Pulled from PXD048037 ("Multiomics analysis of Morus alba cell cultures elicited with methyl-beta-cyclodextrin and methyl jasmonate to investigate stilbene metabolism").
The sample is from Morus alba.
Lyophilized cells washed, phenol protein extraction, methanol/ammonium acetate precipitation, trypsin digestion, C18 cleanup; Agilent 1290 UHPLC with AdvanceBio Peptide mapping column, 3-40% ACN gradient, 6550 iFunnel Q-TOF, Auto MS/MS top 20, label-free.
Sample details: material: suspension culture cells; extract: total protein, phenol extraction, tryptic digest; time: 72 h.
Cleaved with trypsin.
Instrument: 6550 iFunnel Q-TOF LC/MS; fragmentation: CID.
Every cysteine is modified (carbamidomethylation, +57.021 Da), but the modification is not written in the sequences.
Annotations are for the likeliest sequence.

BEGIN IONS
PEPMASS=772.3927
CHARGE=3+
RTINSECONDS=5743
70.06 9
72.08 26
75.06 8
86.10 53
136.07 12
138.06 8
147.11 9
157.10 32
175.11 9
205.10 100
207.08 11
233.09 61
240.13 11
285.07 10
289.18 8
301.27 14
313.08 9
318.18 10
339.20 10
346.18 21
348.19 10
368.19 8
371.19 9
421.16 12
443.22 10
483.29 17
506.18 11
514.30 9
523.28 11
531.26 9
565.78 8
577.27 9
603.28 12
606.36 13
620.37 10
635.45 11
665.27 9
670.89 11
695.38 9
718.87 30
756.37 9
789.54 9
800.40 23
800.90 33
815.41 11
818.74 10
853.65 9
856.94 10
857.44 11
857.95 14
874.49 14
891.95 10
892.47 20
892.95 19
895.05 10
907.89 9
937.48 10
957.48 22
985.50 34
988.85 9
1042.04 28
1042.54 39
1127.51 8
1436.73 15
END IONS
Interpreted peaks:
* 70.06 = Imm-P
* 72.08 = Imm-V
* 86.10 = Imm-L/I
* 136.07 = Imm-Y
* 147.11 = y(1)
* 205.10 = a(2)
* 233.09 = b(2)
* 318.18 = a(3)
* 346.18 = b(3)
* 603.28 = b(6)
* 718.87 = y(13)++
* 800.40 = y(14)++
* 800.90 = y(14)++ 13C
* 856.94 = y(15)++
* 857.44 = y(15)++ 13C
* 892.47 = y(16)++
* 985.50 = y(18)++
* 1042.04 = y(19)++
* 1042.54 = y(19)++ 13C
* 1436.73 = y(13)
Peptide matches:
* TMLGEALYPLVDQLEHESAAK, probability 0.90
Modifications: none; Molecular formula: C102H163N25O34S; Theoretical neutral mass: 2314.1515 Da; Share of listed intensity explained: 53%; Bonds covered: 7 of 20; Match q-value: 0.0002; From protein: Polyadenylate-binding protein (L484_002253, W9SEC5); Neutral mass: 2314.156 Da; Order taken from the database: T1-M2, G4-E5, P9-A20